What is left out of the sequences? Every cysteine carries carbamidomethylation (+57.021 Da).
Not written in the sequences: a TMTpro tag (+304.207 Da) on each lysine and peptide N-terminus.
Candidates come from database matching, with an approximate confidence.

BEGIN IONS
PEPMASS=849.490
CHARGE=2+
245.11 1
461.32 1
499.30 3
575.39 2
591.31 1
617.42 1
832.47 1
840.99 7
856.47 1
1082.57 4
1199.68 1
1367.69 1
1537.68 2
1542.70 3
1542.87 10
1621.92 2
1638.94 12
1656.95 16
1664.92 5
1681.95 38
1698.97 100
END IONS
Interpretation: RRPEIGGELGGPR
Probability: 90%
Competing matches: none found
Mods: only the fixed ones; Matched intensity: 6%; Cleavages seen: 3 of 12; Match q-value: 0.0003; Protein: Sodium/calcium exchanger 1 isoform X1 (LOC103058548, A0A9F2R3S3); Observed mass: 1696.965 Da; Stretches of unproven order: P3-E8, L9-R13
Matched peaks: 461.32 -> b1; 499.30 -> y5; 617.42 -> b2; 840.99 -> precursor-NH3^2; 1199.68 -> b8

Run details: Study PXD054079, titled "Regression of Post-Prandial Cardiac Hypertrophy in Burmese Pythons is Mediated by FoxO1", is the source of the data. The sample derives from Python bivittatus. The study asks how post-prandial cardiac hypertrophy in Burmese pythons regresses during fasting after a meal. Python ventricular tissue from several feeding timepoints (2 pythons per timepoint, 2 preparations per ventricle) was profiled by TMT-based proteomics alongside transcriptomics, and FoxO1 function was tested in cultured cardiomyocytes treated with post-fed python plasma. The sample: material: heart ventricle tissue; mixed: pooled feeding timepoints (TMT multiplex). Digest: trypsin. Measured on Q Exactive HF-X. Fragment peaks have been charge-reduced to 1+ wherever their charge could be determined.